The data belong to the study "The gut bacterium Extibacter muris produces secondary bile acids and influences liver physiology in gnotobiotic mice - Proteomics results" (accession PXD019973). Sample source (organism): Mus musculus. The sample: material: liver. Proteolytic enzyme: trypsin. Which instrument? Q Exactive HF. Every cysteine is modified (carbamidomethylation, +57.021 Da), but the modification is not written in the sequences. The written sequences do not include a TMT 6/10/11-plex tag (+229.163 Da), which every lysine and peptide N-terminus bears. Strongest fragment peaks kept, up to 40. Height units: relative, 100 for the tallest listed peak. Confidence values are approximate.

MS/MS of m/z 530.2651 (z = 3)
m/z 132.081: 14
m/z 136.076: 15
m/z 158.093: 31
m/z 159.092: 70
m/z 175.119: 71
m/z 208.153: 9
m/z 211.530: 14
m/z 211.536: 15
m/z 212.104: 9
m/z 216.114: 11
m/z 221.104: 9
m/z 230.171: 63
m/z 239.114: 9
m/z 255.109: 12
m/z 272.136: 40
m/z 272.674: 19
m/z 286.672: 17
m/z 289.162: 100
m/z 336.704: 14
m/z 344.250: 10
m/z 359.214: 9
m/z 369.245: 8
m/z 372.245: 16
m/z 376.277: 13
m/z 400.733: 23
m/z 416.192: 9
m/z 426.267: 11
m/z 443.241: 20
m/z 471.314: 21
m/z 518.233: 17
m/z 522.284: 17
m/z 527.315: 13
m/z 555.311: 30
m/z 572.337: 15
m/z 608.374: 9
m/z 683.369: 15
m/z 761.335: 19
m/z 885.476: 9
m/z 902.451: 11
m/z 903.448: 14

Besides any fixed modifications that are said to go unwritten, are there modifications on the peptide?
Negative.

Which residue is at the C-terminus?
The residue is arginine (R).

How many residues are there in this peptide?
It has 11 residues.

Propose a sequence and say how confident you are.
1. RGEQQGWNDNR, 99%

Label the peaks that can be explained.
y_1-NH3 (158.09) | immonium W (159.09) | y_1 (175.12) | whole tag (230.17) | y_2-NH3 (272.14) | b_3^2 (286.67) | y_2 (289.16) | b_2-NH3 (426.27) | b_6^2 (443.24) | y_4 (518.23) | b_3-NH3 (555.31) | b_3 (572.34) | b_4-NH3 (683.37) | y_6 (761.34) | b_6 (885.48)

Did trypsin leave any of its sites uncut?
Missed cleavage count: 1; located after R1.

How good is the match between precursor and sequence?
A theoretical m/z of 530.2641 puts the error at +1.9 ppm.

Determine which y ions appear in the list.
y1, y2, y4 and y6.